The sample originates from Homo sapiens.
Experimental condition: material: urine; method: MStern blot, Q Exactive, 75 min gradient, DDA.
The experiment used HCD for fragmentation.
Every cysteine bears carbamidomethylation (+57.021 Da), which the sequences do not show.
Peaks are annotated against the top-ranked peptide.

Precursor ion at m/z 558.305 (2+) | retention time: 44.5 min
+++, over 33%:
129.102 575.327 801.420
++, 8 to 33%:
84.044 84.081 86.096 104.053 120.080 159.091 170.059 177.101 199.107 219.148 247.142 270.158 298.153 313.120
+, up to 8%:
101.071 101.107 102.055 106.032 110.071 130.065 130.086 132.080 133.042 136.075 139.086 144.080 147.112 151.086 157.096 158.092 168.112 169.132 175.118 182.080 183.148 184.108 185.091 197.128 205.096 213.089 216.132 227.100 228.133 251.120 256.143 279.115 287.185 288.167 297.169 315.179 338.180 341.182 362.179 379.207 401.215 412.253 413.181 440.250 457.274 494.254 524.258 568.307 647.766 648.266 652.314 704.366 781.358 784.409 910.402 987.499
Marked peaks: 84.044 is E-H2O immonium, 84.081 is K-NH3 immonium, 101.107 is a1, 102.055 is E immonium, 120.080 is F immonium, 158.092 is y1-NH3, 159.091 is W immonium, 169.132 is internal PV-CO, 175.118 is y1, 177.101 is internal FG-CO, 197.128 is internal PV, 199.107 is internal PE-CO, 205.096 is internal FG, 219.148 is internal VF-CO, 227.100 is internal PE, 247.142 is internal VF, 287.185 is a2, 288.167 is y5 2+, 297.169 is b2-H2O, 298.153 is b2-NH3, 315.179 is b2, 362.179 is y3-NH3, 379.207 is y3, 401.215 is y7 2+, 413.181 is internal WPE, 494.254 is y8 2+, 575.327 is y5, 704.366 is y6, 801.420 is y7, 987.499 is y8
First choice: KWPEPVFGR (99%)
PTMs: none
Molecular formula: C54H78N14O12
Monoisotopic mass: 1114.5924 Da
Intensity explained: 62%
Backbone bonds with an ion: 6 of 8
Source protein: Mannan-binding lectin serine protease 2 (MASP2, O00187)
Position in protein: 21-29
Protein's organism: Homo sapiens